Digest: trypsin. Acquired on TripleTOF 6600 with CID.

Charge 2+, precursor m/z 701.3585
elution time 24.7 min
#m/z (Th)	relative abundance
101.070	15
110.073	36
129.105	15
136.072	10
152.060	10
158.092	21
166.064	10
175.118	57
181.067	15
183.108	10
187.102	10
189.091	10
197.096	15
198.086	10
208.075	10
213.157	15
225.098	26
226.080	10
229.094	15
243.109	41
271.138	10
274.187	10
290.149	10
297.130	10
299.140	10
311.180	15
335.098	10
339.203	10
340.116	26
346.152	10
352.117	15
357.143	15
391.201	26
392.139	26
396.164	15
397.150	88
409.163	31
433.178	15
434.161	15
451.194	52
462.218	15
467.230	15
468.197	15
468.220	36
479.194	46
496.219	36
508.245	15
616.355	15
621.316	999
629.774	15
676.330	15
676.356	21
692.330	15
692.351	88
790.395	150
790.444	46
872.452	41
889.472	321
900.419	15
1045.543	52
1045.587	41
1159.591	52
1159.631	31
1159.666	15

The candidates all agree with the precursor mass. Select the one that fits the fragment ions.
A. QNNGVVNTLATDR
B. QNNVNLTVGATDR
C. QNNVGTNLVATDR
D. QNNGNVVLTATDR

A, which is QNNGVVNTLATDR. Tally of matched b and y ions: 8 for A, 5 for B, 6 for C and 6 for D.

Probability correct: 0.99
Peak assignments:
a1 101.070
y1-17 158.092
y1 175.118
b2-18 225.098
b2-17 226.080
b2 243.109
internal-NGV 271.138
y2 290.149
y3 391.201
b4-18 396.164
b4-17 397.150
b5-17 496.219
y6 676.356
precursor-18^2+ 692.351
y7 790.395
y8-17 872.452
y8 889.472
y11 1159.591